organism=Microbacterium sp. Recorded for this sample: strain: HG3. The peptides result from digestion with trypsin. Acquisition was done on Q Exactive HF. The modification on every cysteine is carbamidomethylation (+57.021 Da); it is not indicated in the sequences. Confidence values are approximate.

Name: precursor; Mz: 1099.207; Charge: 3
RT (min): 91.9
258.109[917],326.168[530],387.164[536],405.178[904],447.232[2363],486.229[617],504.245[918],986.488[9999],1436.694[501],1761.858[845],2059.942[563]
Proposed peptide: EGAFVLEDDDPAKFPLDAEHLPEVVDNGTR [90%]
Modifications: none; Chemical formula: C145H219N37O51; Calculated monoisotopic mass: 3294.5681 Da; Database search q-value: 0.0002; Neutral mass: 3294.599 Da; Stretches of unproven order: E1-A3, L6-F14, P15-D17, A18-E19, H20-L21, P22-D26, N27-R30
Assignments:
y4	447.232
y9	986.488
y13	1436.694
y16	1761.858
b3	258.109
b4	405.178
b5	504.245
b19	2059.942
b4-H2O	387.164
b5-H2O	486.229